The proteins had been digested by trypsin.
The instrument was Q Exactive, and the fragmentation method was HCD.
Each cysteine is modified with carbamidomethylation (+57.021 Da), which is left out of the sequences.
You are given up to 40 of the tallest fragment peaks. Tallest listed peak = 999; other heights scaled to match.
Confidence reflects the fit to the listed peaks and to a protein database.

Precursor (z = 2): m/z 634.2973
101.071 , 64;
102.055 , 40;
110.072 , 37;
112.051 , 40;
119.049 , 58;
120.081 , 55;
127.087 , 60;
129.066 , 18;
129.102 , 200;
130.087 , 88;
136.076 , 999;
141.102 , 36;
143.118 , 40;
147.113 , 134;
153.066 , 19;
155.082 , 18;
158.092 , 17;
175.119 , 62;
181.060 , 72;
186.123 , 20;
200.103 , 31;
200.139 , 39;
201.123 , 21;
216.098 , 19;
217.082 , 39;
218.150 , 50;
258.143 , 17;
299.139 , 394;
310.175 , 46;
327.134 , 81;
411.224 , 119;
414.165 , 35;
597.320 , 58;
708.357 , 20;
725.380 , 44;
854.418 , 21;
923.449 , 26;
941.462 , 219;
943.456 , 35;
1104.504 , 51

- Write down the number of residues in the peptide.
  10 residues in total.

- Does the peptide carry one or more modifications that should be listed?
  No.

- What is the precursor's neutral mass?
  1266.580 Da [(m/z − 1.00728) × 2].

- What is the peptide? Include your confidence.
  YYSEQSVTYK, probability 0.99

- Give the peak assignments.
  147.113 -> y1; 310.175 -> y2; 411.224 -> y3; 597.320 -> y5; 725.380 -> y6; 854.418 -> y7; 941.462 -> y8; 1104.504 -> y9; 327.134 -> b2; 414.165 -> b3; 129.102 -> y1-H2O; 130.087 -> y1-NH3; 708.357 -> y6-NH3; 923.449 -> y8-H2O; 299.139 -> a2; 201.123 -> internal VT; 216.098 -> internal QS; 217.082 -> internal SE; 101.071 -> imm. Q; 102.055 -> imm. E; 136.076 -> imm. Y

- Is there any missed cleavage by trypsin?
  Zero.

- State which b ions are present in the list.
  b2 and b3.